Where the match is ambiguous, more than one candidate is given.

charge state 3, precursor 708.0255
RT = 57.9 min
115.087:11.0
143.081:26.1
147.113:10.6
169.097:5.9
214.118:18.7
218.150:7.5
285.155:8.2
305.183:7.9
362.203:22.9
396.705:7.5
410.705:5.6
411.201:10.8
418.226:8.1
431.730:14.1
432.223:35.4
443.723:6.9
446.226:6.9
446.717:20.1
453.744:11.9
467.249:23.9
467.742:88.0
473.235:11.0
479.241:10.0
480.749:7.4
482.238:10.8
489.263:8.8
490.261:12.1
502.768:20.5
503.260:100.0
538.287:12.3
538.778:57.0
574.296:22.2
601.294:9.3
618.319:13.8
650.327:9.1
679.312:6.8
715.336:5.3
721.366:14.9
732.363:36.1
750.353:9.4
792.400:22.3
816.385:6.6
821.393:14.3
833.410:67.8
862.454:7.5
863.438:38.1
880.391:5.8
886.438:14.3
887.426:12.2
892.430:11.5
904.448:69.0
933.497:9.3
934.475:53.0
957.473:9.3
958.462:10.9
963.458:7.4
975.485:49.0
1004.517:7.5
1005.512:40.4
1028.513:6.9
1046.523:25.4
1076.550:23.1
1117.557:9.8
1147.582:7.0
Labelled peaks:
147.113 y1
218.150 y2
305.183 y3
362.203 y4
490.261 y5
618.319 y6
732.363 y7
833.410 y8
904.448 y9
975.485 y10
1046.523 y11
1117.557 y12
650.327 b6
721.366 b7
792.400 b8
396.705 b8++
863.438 b9
432.223 b9++
934.475 b10
467.742 b10++
1005.512 b11
503.260 b11++
1076.550 b12
538.778 b12++
1147.582 b13
574.296 b13++
473.235 y5-NH3
601.294 y6-NH3
715.336 y7-NH3
816.385 y8-NH3
886.438 y9-H2O
887.426 y9-NH3
443.723 y9-H2O++
957.473 y10-H2O
958.462 y10-NH3
479.241 y10-H2O++
1028.513 y11-H2O
115.087 internal AA-CO
143.081 internal AA
214.118 internal AAA
285.155 internal AAAA
Putative peptide: LAQQ[+0.9840]HAAAAAAAAAATNQQGSAK
Probability: 0.60
Also possible: LAQ[+0.9840]QHAAAAAAAAAATNQQGSAK (0.30)
Source protein: F-box-like/WD repeat-containing protein TBL1XR1 (Tbl1xr1, Q8BHJ5)
Location: 103-125
Organism: Mus musculus
Measured neutral mass: 2121.055 Da

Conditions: Organism: Mus musculus. Conditions of this sample: strain: Flp-In T-REx 293; material: cells; genotype: TBLR1 knockout; treatment: bait: wild-type TBLR1-mCherry. Digestion protease: trypsin. Fragmentation mode: HCD.